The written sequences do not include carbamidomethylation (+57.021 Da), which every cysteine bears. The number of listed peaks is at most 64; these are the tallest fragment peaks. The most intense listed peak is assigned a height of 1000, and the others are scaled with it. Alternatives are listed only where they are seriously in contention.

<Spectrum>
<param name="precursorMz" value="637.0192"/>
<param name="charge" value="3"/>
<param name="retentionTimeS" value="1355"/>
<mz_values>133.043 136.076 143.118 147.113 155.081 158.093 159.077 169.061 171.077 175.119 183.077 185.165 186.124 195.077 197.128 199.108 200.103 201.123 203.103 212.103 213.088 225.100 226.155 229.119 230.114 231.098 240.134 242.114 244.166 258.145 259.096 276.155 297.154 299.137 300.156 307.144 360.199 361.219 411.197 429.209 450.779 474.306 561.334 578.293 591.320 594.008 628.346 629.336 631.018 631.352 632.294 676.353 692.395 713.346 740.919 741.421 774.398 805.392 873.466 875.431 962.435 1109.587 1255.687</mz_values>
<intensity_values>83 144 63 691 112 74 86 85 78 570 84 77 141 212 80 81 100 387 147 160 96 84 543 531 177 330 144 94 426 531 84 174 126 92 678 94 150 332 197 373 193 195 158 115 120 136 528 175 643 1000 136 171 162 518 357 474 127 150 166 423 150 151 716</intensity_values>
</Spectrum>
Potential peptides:
1) EGKNPKPEELREIIEK | strong
Modifications: none; Chemical formula: C83H141N23O28; Monoisotopic mass: 1908.0316 Da; Cleavages seen: 6 of 15; Protein's organism: Mus musculus
Ion assignments: 631.352 [prec-18^3+i]; 1255.687 [y10]; 147.113 [y1]; 631.018 [prec-18^3]; 258.145 [y2-18]; 628.346 [y10^2]; 741.421 [y12^2+i]; 429.209 [b4]; 740.919 [y12^2]; 411.197 [b4-18]; 450.779 [y7^2]; 276.155 [y2]; 692.395 [y11^2]; 297.154 [b3-18]; 159.077 [a2]; 169.061 [b2-18]

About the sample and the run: The material is from Mus musculus. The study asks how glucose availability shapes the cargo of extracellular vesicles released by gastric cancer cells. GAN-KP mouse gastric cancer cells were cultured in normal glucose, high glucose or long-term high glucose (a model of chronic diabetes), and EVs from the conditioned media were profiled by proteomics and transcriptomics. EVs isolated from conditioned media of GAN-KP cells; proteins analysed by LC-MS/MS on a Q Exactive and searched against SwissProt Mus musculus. Sample conditions: strain: GAN-KP gastric cancer cells; material: extracellular vesicles from conditioned medium. Protease: trypsin. Analysis was carried out on Q Exactive.